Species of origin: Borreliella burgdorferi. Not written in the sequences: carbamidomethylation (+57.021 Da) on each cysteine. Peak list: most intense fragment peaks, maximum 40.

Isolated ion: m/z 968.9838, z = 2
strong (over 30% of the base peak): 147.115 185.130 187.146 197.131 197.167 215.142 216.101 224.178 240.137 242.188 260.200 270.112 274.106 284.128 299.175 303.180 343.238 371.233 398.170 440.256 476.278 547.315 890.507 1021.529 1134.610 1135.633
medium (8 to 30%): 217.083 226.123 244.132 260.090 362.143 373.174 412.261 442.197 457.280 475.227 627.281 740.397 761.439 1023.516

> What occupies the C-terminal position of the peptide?
Lysine, i.e. K.

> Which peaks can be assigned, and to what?
147.12 (y(1)+), 260.20 (y(2)+), 476.28 (y(4)+), 547.32 (y(5)+), 761.44 (y(7)+), 890.51 (y(8)+), 1021.53 (y(9)+), 1134.61 (y(10)+), 242.19 (y(2)-H2O+), 371.23 (y(3)-H2O+), 215.14 (a(2)+), 362.14 (int(MET)), 373.17 (int(DEK)), 475.23 (int(IMET))

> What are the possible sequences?
(ac)-LSTSDEKIMETIASELK
Posterior probability: 99%
Close rivals: none found